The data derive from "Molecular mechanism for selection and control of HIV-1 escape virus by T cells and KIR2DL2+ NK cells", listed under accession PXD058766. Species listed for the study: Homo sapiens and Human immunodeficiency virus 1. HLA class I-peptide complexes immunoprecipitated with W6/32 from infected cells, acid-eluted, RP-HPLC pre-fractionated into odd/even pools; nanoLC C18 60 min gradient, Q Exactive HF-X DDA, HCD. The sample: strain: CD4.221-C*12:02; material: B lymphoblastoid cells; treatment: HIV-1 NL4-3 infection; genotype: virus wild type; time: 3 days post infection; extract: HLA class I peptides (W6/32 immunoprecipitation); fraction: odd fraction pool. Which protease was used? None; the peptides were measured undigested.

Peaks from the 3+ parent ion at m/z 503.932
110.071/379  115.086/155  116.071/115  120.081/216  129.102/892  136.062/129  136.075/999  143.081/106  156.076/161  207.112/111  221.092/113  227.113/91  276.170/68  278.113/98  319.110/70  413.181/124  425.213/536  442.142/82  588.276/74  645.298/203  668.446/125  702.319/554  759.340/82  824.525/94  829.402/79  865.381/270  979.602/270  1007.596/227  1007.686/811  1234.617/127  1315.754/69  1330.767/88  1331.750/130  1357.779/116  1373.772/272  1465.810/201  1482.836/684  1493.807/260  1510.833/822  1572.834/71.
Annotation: 136.075 imm Y; 110.071 imm H; 120.081 imm F; 1234.617 y11; 116.071 y1; 759.340 y7; 276.170 b2
Ranking:
- FKYLAKAYASNHP	good, 85%
Chemical formula: C72H104N18O18 | Theoretical neutral mass: 1508.7776 Da | Share of listed intensity explained: 20% | Cleavages seen: 3 of 12 | Protein match: Carboxypeptidase D (CPD, O75976) | Protein positions: 288-300 | Organism: Homo sapiens | Observed mass: 1508.774 Da | Order not shown by the fragments: F1-K2, Y3-K6, A7-H12